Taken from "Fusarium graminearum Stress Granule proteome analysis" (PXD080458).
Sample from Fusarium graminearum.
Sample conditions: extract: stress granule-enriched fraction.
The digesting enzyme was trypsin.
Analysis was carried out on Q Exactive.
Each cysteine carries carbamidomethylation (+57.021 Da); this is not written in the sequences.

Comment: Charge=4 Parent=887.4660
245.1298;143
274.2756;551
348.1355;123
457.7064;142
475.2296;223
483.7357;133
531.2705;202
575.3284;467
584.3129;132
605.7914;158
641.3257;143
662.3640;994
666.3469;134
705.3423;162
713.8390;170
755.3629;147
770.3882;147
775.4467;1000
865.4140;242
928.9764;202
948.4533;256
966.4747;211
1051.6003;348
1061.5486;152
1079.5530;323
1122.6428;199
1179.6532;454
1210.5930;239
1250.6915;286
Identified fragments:
575.3284 → y5
662.3640 → y6
775.4467 → y7
1051.6003 → y9
1122.6428 → y10
1179.6532 → y11
1250.6915 → y12
865.4140 → b8
966.4747 → b9
483.7357 → b9²⁺
1079.5530 → b10
1210.5930 → b11
605.7914 → b11²⁺
948.4533 → b9-H2O
475.2296 → b9-NH3²⁺
1061.5486 → b10-H2O
531.2705 → b10-H2O²⁺
713.8390 → b13-H2O²⁺
770.3882 → b14-H2O²⁺
245.1298 → internal LM
Possible sequences:
1. DHGINTNLTLMFSLVQAIGAAEAGAYLISPFVGR, 0.90
Chemical formula: C160H252N42O47S | Monoisotopic mass: 3545.8341 Da | Precursor mass error: +0.2 ppm | Bonds covered: 11 of 33 | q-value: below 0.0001 | Source protein: Transaldolase (FUG_LOCUS55326, A0A4E9E673) | Organism: Gibberella zeae | Measured neutral mass: 3545.835 Da